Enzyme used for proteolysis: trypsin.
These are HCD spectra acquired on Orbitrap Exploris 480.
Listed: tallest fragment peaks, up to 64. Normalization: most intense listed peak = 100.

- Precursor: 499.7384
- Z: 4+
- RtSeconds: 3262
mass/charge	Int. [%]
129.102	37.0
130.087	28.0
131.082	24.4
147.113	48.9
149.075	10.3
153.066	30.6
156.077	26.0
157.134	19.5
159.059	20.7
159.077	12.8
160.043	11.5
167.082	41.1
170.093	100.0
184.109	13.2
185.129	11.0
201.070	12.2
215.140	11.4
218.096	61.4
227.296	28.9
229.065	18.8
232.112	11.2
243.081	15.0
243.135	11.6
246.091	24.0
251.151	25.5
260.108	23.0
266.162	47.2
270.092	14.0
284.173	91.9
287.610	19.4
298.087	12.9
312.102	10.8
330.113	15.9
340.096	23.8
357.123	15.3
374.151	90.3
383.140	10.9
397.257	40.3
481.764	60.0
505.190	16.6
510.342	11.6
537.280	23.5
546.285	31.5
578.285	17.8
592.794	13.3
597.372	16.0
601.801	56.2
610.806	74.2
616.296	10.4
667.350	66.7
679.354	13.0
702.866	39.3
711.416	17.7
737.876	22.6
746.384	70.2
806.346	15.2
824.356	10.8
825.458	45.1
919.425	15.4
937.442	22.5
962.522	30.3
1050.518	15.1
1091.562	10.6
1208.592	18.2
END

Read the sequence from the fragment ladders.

The precursor sits at m/z 499.7384 with charge 4+, so the neutral mass is 1994.924 Da.

y series | from C-terminus | start H2O + H+ (19.018):
y1 147.113: +128.095 = K
y2 284.173: +137.060 = H
y3 397.257: +113.084 = L/I
y4 510.342: +113.085 = L/I
y5 597.372: +87.030 = S
y6 711.416: +114.044 = N
y7 825.458: +114.042 = N
y8 962.522: +137.064 = H
y9 1091.562: +129.040 = E
Delta mass, final y ion to intact peptide (MH+): 904.37 = a gap, not read here

b ladder, read from the N-terminal end, beginning with a proton (1.007):
b2 246.091: +245.084 = a gap that fits M + N (order open)
b3 374.151: +128.060 = Q
b4 505.190: +131.039 = M

From b 505.190, y 1091.562 and the neutral mass: 400.19 = a gap, not read here

The steps fix <gap 245.084>QM<gap 400.19>EHNNSLLHK, where a mass stands for residues that they leave open. L = Leu or Ile.

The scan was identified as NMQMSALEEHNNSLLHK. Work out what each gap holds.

The gap of 245.084 is NM, calculated 245.083.
The gap of 400.19 is SALE, calculated 400.196.
Its calculated mass is 1994.930 Da, and the precursor gives 1994.924.

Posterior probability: 99%
Ions assigned: 147.113 y1+ | 284.173 y2+ | 397.257 y3+ | 510.342 y4+ | 597.372 y5+ | 711.416 y6+ | 825.458 y7+ | 962.522 y8+ | 481.764 y8++ | 1091.562 y9+ | 546.285 y9++ | 610.806 y10++ | 667.350 y11++ | 702.866 y12++ | 746.384 y13++ | 246.091 b2+ | 374.151 b3+ | 505.190 b4+ | 129.102 y1-H2O+ | 130.087 y1-NH3+ | 266.162 y2-H2O+ | 537.280 y9-H2O++ | 601.801 y10-H2O++ | 737.876 y13-NH3++ | 229.065 b2-NH3+ | 357.123 b3-NH3+ | 218.096 a2+ | 131.082 internal SA-CO | 157.134 internal AL-CO | 159.077 internal SA | 185.129 internal AL | 215.140 internal LE-CO | 232.112 internal MQ-CO | 243.135 internal LE | 251.151 internal LH | 260.108 internal MQ